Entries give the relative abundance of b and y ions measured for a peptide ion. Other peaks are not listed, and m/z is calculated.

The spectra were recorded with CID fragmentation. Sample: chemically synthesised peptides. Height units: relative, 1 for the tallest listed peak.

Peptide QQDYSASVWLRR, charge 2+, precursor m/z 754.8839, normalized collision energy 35
569.312;1.00 y9++
626.825;0.12 y10++
667.828;0.03 b11++
690.855;0.03 y11++
729.452;0.03 y5
1137.616;0.03 y9
1334.649;0.03 b11

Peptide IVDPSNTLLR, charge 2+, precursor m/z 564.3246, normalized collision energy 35
175.119;0.02 y1
213.160;0.24 b2
288.203;0.02 y2
328.187;0.29 b3
401.287;0.17 y3
458.248;0.55 y8++
502.335;0.03 y4
507.783;0.04 y9++
512.271;0.01 b5
616.378;0.02 y5
703.410;0.02 y6
800.462;0.64 y7
915.489;1.00 y8
953.530;0.02 b9
1014.558;0.03 y9

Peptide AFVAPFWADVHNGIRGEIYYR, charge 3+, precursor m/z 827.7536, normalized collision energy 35
318.181;0.05 b3
389.218;0.03 b4
486.271;0.02 b5
563.804;0.02 y9++
621.309;0.02 b11++
689.355;0.02 y11++
738.889;0.06 y12++
796.402;0.05 y13++
800.394;0.02 y6
819.419;0.03 b7
924.961;0.08 y15++
991.008;0.01 b18++
998.495;0.04 y16++
1047.021;1.00 y17++
1082.540;0.24 y18++
1104.551;0.02 b10
1132.074;0.13 y19++

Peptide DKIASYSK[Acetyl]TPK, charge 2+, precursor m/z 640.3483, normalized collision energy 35
244.129;0.56 b2
301.679;0.04 y5++
339.676;0.40 b6++
345.213;0.17 y3
357.213;0.63 b3
383.193;0.08 b7++
426.727;0.02 y7++
428.250;0.36 b4
462.245;0.03 y8++
515.282;0.23 b5
518.787;0.02 y9++
567.295;0.08 b10++
582.835;0.86 y10++
602.351;0.43 y5
678.346;0.14 b6
765.378;0.30 b7
852.446;0.55 y7
923.483;1.00 y8
935.483;0.08 b8
1036.531;0.33 b9

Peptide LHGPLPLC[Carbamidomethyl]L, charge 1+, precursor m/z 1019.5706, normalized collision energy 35
292.133;0.04 y2
405.224;0.03 b4
502.269;0.90 y4
518.309;0.32 b5
615.361;0.07 b6
712.406;0.15 y6
728.445;0.28 b7
769.428;1.00 y7
888.476;0.37 b8
906.487;0.18 y8

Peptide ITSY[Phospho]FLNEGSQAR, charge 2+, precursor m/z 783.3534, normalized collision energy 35
246.156;0.07 y2
374.215;0.12 y3
461.247;0.15 y4
518.268;0.81 y5
545.201;0.09 b4
632.772;0.03 y10++
647.311;0.45 y6
676.288;0.44 y11++
692.269;0.17 b5
726.811;0.19 y12++
761.354;1.00 y7
805.353;0.15 b6
874.438;0.38 y8
919.396;0.21 b7
1021.506;0.55 y9
1048.439;0.33 b8
1105.460;0.08 b9
1192.492;0.06 b10
1264.536;0.06 y10
1320.551;0.08 b11
1351.568;0.17 y11
1391.588;0.12 b12

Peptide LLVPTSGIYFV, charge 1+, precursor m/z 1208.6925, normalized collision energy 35
428.218;0.03 y3
611.376;0.02 b6
668.398;0.07 b7
685.356;0.02 y6
781.482;0.24 b8
883.456;1.00 y8
944.545;0.37 b9
982.524;0.17 y9
1091.614;0.51 b10

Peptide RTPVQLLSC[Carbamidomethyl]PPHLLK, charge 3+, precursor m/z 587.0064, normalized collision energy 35
227.642;0.05 b4++
255.674;0.02 y4++
258.156;0.05 b2
260.197;0.06 y2
291.672;0.09 b5++
304.200;0.02 y5++
348.214;0.38 b6++
352.726;0.19 y6++
355.209;0.04 b3
373.281;0.10 y3
404.756;0.37 b7++
432.742;0.11 y7++
448.272;0.29 b8++
454.277;0.16 b4
476.258;0.17 y8++
510.340;0.06 y4
528.287;0.18 b9++
532.800;0.12 y9++
582.336;0.24 b5
607.393;0.08 y5
625.340;0.02 b11++
653.371;0.04 y11++
693.869;0.10 b12++
695.420;0.69 b6
704.445;1.00 y6
750.411;0.30 b13++
751.432;0.06 y13++
801.955;0.02 y14++
806.953;0.54 b14++
808.504;0.28 b7
864.476;0.27 y7
895.536;0.07 b8
951.508;0.65 y8
1055.567;0.10 b9
1064.592;0.08 y9
1177.676;0.03 y10

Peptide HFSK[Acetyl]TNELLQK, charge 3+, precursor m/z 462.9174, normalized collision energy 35
143.071;0.06 b2++
147.113;0.34 y1
186.587;0.03 b3++
194.631;0.05 y3++
251.173;0.13 y4++
271.640;0.15 b4++
275.171;0.19 y2
285.135;0.13 b2
315.695;0.13 y5++
322.164;0.67 b5++
372.167;0.23 b3
379.185;1.00 b6++
388.255;0.49 y3
423.240;0.27 y7++
443.706;0.90 b7++
500.248;0.55 b8++
501.340;0.55 y4
508.293;0.19 y8++
542.272;0.41 b4
551.809;0.11 y9++
556.790;0.80 b9++
620.820;0.50 b10++
625.343;0.07 y10++
630.382;0.56 y5
643.320;0.29 b5
744.425;0.52 y6
757.363;0.03 b6
845.473;0.03 y7
886.405;0.08 b7
999.489;0.16 b8
1112.573;0.02 b9

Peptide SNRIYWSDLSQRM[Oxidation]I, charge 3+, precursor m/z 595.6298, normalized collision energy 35
279.137;0.05 y2
282.152;0.03 y4++
317.669;0.03 b5++
325.668;0.10 y5++
358.183;0.03 b3
382.210;0.09 y6++
410.709;0.06 b6++
435.238;0.26 y3
439.724;0.03 y7++
454.225;0.12 b7++
471.267;0.07 b4
483.240;0.14 y8++
511.738;0.26 b8++
563.297;0.40 y4
568.280;1.00 b9++
576.279;0.10 y9++
611.796;0.22 b10++
634.331;0.14 b5
650.329;0.81 y5
657.811;0.08 y10++
675.826;0.11 b11++
714.353;0.02 y11++
753.876;0.35 b12++
763.413;0.13 y6
792.404;0.02 y12++
820.410;0.14 b6
827.394;0.74 b13++
849.425;0.02 y13++
878.440;0.08 y7
907.442;0.06 b7
965.472;0.05 y8
1022.469;0.11 b8
1135.553;0.04 b9